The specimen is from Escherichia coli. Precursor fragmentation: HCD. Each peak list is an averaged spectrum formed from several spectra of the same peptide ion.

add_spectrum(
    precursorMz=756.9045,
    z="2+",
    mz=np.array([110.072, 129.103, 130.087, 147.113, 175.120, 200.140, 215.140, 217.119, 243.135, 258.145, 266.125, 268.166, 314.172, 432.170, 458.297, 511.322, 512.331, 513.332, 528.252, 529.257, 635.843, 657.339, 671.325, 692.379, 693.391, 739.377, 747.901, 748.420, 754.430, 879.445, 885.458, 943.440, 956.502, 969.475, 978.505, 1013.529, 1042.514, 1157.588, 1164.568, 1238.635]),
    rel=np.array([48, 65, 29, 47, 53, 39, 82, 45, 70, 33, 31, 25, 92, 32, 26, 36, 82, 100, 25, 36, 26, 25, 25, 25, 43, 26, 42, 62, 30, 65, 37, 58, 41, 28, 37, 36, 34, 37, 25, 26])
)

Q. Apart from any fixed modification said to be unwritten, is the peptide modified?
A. No, nothing to report.

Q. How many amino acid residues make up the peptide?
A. The peptide has 13 residues.

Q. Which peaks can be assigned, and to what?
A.
147.113,y1
1013.529,y8
1157.588,y10
635.843,y11^2
692.379,y12^2
243.135,b2
1238.635,b11
129.103,y1-H2O
130.087,y1-NH3
258.145,y2-NH3
215.140,a2
747.901,precursor-H2O^2
739.377,int. PLRQDE

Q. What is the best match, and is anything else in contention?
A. ELLGSPLRQDEQK (almost certain)

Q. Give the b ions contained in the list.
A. b2 and b11.

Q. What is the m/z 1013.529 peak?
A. Ion y8 is the peak at m/z 1013.529: the last 8 residues (PLRQDEQK), charge 1+.

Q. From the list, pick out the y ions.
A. y1, y8, y10, y11 and y12.